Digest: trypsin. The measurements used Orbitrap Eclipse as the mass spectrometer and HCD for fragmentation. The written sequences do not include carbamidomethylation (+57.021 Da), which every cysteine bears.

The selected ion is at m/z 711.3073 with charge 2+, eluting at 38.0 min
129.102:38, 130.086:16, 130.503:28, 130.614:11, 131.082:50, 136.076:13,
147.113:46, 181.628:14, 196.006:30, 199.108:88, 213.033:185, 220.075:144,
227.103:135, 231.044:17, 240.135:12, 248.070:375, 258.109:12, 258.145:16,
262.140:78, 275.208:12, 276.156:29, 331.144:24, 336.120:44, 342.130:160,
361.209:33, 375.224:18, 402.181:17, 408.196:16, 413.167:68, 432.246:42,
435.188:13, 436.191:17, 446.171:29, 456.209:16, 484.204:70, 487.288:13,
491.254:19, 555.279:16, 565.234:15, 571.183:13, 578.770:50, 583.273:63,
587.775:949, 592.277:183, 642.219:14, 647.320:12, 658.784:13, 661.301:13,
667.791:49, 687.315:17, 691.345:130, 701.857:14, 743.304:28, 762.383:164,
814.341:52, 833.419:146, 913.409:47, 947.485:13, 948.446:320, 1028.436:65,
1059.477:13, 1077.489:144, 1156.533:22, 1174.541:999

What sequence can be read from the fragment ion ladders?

Neutral precursor mass: 1420.600 Da, from m/z 711.3073 at charge 2+.

In the y series, reading runs from the C-terminus and begins at water plus a proton (19.018):
y1 147.113: +128.095 = K
y2 262.140: +115.027 = D
y3 361.209: +99.069 = V
y4 432.246: +71.037 = A
y5 592.277: +160.031 = C(+57.02)
y6 691.345: +99.068 = V
y7 762.383: +71.038 = A
y8 833.419: +71.036 = A
y9 948.446: +115.027 = D
y10 1077.489: +129.043 = E
y11 1174.541: +97.052 = P
Last y ion to MH+: 247.07 = a mass that would fit C(+57.02) + S

What the steps support is {247.07}PEDAAVCAVDK; they leave the rest open.

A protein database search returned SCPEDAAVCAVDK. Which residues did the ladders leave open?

247.07 = SC[Carbamidomethyl] (calculated 247.063)
Calculated mass 1420.596 Da; observed 1420.600 Da.

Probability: 0.99
Peaks accounted for: 147.113: y1 +K, 262.140: y2 +D, 361.209: y3 +V, 432.246: y4 +A, 592.277: y5 +C, 691.345: y6 +V, 762.383: y7 +A, 833.419: y8 +A, 948.446: y9 +D, 1077.489: y10 +E, 1174.541: y11 +P, 587.775: y11²⁺, 667.791: y12²⁺ +C, 248.070: b2 +SC, 129.102: y1-H2O, 130.086: y1-NH3, 1059.477: y10-H2O, 1156.533: y11-H2O, 578.770: y11-H2O²⁺, 658.784: y12-H2O²⁺, 571.183: b5-H2O, 642.219: b6-H2O, 220.075: a2, 199.108: int(PE-CO), 227.103: int(PE), 258.109: int(DAA), 331.144: int(AVC), 342.130: int(PED), 402.181: int(AAVC), 413.167: int(PEDA), 446.171: int(CAVD), 484.204: int(PEDAA), 583.273: int(PEDAAV)